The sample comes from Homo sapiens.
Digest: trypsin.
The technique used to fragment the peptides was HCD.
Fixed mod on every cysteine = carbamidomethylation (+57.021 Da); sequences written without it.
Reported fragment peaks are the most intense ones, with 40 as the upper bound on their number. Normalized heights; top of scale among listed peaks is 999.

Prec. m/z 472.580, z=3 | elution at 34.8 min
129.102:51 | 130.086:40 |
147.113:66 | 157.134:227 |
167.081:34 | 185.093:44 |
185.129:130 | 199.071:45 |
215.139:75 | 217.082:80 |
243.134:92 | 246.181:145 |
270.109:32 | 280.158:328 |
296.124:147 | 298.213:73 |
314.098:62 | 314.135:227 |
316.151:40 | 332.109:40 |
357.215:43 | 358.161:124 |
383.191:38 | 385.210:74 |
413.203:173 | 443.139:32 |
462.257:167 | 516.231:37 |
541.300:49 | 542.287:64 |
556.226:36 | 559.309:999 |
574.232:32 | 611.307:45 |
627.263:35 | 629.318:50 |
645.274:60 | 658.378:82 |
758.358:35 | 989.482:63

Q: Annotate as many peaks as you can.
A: y1 at 147.11, y2 at 246.18, y4 at 462.26, y5 at 559.31, y5²⁺ at 280.16, y6 at 658.38, y9 at 989.48, b2 at 185.13, b3 at 298.21, b5 at 542.29, b6 at 629.32, b7 at 758.36, y1-H2O at 129.10, y1-NH3 at 130.09, y3-H2O at 357.22, y5-H2O at 541.30, y7-H2O²⁺ at 385.21, b6-H2O at 611.31, a2 at 157.13, int(PS-H2O) at 167.08, int(PS) at 185.09, int(SE-H2O) at 199.07, int(LE-CO) at 215.14, int(SE) at 217.08, int(LE) at 243.13, int(PSE-H2O) at 296.12, int(EDS-H2O) at 314.10, int(PSE) at 314.14, int(SEV) at 316.15, int(EDS) at 332.11, int(LED) at 358.16, int(SEVP) at 413.20

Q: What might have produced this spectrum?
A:
1. AILEDSEVPSEVK - 99%